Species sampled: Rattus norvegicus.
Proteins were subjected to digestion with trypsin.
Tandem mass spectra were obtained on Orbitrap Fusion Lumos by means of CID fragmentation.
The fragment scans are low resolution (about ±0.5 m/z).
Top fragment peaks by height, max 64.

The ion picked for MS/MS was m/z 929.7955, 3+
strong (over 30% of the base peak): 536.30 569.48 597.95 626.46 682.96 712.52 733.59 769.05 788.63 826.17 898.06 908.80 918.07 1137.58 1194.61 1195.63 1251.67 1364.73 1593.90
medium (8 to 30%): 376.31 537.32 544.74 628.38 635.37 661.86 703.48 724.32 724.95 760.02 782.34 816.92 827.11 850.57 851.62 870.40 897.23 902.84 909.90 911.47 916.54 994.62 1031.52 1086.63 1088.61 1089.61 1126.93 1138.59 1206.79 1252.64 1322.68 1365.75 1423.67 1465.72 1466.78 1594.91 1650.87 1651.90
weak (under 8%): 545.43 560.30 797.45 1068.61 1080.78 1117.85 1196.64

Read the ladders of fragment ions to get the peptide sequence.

Since the precursor at m/z 929.7955 has charge 3+, its neutral mass is 2786.365 Da.

The y ladder begins at 19.018 (water plus a proton) and is read from the C-terminus:
y1 376.31: +357.29 = K(+229.16)
y2 536.30: +159.99 = C(+57.02)
y3 635.37: +99.07 = V
y4 782.34: +146.97 = a mass that would fit F, or M(+15.99)
y5 911.47: +129.13 = E
y7 1137.58: +226.11 = possibly E + P, or L/I + L/I
y8 1194.61: +57.03 = G
y9 1322.68: +128.07 = Q
y10 1423.67: +100.99 = T
Mass difference, last y ion to MH+: 1363.70 = a gap that this step does not resolve

b series from the N-terminal end, starting value H+ (1.007):
b? 628.38: +627.37 = a gap that this step does not resolve
b? 916.54: +288.16 = possibly C(+57.02) + Q
b? 1031.52: +114.98 = D
b? 1088.61: +57.09 = G
b? 1251.67: +163.06 = Y
b? 1364.73: +113.06 = L/I
b? 1465.72: +100.99 = T
b? 1593.90: +128.18 = Q
b? 1650.87: +56.97 = G

These steps get as far as (627.37 Da)(288.16 Da)DGYLTQG(226.11 Da)E(146.97 Da)VC[Carbamidomethyl]K[TMT6plex], leaving the gaps open. L is written for L/I.

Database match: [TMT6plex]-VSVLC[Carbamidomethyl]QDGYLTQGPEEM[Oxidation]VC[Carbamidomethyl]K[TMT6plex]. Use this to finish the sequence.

627.37 Da is [TMT6plex]-VSVL, whose residues add up to 627.416.
288.16 Da is C[Carbamidomethyl]Q, whose residues add up to 288.089.
226.11 Da is PE, whose residues add up to 226.095.
146.97 Da is M[Oxidation], whose residues add up to 147.035.
Whole peptide: calculated 2786.369 Da, measured 2786.365.

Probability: 99%
Fragment assignments: 376.31 = y1, 536.30 = y2, 537.32 = y2+i, 560.30 = y7-H2O(2+), 569.48 = y7(2+), 597.95 = y8(2+), 628.38 = b4, 635.37 = y3, 661.86 = y9(2+), 682.96 = b10(2+), 703.48 = y10-H2O(2+), 712.52 = y10(2+), 724.32 = b11-H2O(2+), 733.59 = b11(2+), 760.02 = y11-H2O(2+), 769.05 = y11(2+), 782.34 = y4, 788.63 = b12-H2O(2+) or b5, 797.45 = b12(2+), 816.92 = b13-H2O(2+), 826.17 = b13(2+), 850.57 = y12(2+), 911.47 = y5, 916.54 = b6, 994.62 = b16-H2O(2+), 1031.52 = b7, 1080.78 = y16(2+), 1088.61 = b8, 1089.61 = b8+i, 1117.85 = b18-H2O(2+), 1126.93 = b18(2+), 1137.58 = y7, 1138.59 = y7+i, 1194.61 = y8, 1195.63 = y8+i, 1206.79 = b19(2+), 1251.67 = b9, 1252.64 = b9+i, 1322.68 = y9, 1364.73 = b10, 1365.75 = b10+i, 1423.67 = y10, 1465.72 = b11, 1466.78 = b11+i, 1593.90 = b12, 1594.91 = b12+i, 1650.87 = b13, 1651.90 = b13+i